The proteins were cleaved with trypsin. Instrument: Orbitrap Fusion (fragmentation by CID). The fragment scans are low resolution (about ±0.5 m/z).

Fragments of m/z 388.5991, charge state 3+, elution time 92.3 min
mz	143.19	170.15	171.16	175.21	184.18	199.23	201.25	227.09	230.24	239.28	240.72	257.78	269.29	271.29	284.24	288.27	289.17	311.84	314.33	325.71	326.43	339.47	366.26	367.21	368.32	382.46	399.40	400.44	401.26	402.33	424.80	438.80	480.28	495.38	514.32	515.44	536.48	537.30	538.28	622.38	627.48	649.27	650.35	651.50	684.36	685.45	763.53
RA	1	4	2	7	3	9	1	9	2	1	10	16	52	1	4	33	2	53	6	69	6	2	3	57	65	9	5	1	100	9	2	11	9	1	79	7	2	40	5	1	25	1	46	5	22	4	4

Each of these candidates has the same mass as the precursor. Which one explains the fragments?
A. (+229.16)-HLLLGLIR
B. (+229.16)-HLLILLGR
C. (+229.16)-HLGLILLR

(+229.16)-HLGLILLR, option C. The counts of b and y ions that match are 14 for A, 8 for B and 22 for C.

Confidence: confident, 99%
Fragment ions: {"401.26": "y3", "514.32": "y4", "325.71": "b4++", "367.21": "b1", "269.29": "b3++", "650.35": "b4", "537.30": "b3", "288.27": "y2", "627.48": "y5", "684.36": "y6", "257.78": "y4++", "438.80": "b6++", "240.72": "b2++", "382.46": "b5++", "480.28": "b2", "402.33": "y3 M+1", "515.44": "y4 M+1", "175.21": "y1", "314.33": "y5++", "399.40": "y7++", "651.50": "b4 M+1", "538.28": "b3 M+1", "763.53": "b5", "685.45": "y6 M+1", "184.18": "b1++"}